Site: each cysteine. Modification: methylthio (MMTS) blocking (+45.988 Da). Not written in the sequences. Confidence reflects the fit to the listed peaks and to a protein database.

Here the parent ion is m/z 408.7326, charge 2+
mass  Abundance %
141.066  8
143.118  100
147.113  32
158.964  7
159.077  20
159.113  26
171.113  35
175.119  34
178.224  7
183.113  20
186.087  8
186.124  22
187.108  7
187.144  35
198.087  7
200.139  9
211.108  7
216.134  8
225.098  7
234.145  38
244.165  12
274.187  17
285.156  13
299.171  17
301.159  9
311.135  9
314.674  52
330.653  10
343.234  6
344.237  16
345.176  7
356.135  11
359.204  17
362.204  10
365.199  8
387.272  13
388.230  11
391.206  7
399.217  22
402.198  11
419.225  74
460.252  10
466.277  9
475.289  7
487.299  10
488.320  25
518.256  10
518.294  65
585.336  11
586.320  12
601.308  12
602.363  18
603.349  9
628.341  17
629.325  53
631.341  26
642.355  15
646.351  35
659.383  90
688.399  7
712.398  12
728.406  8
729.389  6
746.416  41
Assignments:
m/z 147.11: y1
m/z 234.15: y2
m/z 362.20: y3
m/z 419.23: y4
m/z 518.29: y5
m/z 646.35: y6
m/z 171.11: b2
m/z 299.17: b3
m/z 216.13: y2-H2O
m/z 345.18: y3-NH3
m/z 402.20: y4-NH3
m/z 628.34: y6-H2O
m/z 629.33: y6-NH3
m/z 314.67: y6-H2O 2+
m/z 143.12: a2
m/z 186.09: internal GQ
m/z 285.16: internal QVG
Possible identities:
- GLQVGQSK, probability 99%
Monoisotopic mass: 815.4501 Da | Precursor mass error: +0.6 ppm | Matched intensity: 44% | Cleavages seen: 6 of 7 | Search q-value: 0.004 | Protein match: Protein TASOR (Tasor, Q69ZR9) | Protein positions: 193-200 | Observed mass: 815.451 Da | Order not shown by the fragments: G1-L2

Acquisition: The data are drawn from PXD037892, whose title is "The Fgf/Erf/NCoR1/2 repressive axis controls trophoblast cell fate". In terms of species, the sample is from Mus musculus. Recorded for this sample: strain: TSGFP trophoblast stem cell line; material: trophoblast stem cells; genotype: Tbl1x-3xFlag overexpression; treatment: PD0325901; dose: 3 µM; extract: anti-FLAG co-immunoprecipitation of nuclear extract, on-bead digest; method: Orbitrap Fusion Lumos. The proteins had been digested by trypsin. Frag. method: HCD.